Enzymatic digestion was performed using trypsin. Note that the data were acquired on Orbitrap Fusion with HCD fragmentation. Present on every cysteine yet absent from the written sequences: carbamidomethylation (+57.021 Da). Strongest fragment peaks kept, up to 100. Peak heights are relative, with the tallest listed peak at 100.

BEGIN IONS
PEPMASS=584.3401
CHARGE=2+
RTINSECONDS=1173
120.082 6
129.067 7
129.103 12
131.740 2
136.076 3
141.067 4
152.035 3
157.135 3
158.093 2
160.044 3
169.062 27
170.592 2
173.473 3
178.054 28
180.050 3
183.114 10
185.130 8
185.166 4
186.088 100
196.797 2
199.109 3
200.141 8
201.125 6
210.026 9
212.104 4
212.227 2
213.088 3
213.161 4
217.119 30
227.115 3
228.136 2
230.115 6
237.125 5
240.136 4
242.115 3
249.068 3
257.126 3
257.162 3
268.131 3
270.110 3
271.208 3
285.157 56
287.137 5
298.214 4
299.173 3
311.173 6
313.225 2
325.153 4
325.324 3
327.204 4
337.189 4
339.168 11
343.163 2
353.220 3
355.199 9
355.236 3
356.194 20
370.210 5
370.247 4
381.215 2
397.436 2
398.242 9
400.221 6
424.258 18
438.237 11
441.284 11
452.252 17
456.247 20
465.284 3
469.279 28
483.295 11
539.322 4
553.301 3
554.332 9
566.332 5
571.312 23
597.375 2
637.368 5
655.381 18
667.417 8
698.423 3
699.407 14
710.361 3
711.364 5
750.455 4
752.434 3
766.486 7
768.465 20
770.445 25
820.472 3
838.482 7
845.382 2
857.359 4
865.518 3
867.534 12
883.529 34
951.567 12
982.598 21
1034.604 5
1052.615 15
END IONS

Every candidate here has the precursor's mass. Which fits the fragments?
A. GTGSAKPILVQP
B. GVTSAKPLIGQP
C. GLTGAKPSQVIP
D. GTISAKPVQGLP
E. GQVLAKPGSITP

E. The counts of b and y ions that match are 1 for A, 2 for B, 3 for C, 2 for D and 14 for E.

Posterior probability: 0.99
Identified fragments: 186.09 is b2, 285.16 is b3, 883.53 is y9, 217.12 is y2, 469.28 is b5, 169.06 is b2-17, 770.45 is y8, 571.31 is y6, 982.60 is y10, 456.25 is y5-18, 452.25 is b5-17, 1052.62 is b11, 699.41 is y7, 951.57 is b10, 441.28 is a5, 183.11 is internal SI-18, 398.24 is b4, 355.20 is internal PGSI, 185.13 is internal LA, 200.14 is internal AK, 838.48 is b9, 201.13 is internal SI, 1034.60 is b11-18, 370.21 is internal KPGS, 213.16 is internal VL, 185.17 is internal VL-28, 370.25 is a4, 268.13 is b3-17, 820.47 is b9-18, 157.14 is internal LA-28, 242.12 is internal PGS, 752.43 is y8-18, 865.52 is y9-18, 257.16 is a3, 553.30 is y6-18, 199.11 is y2-18, 158.09 is a2, 228.14 is internal QV, 597.38 is b6, 381.22 is b4-17, 313.23 is internal LAK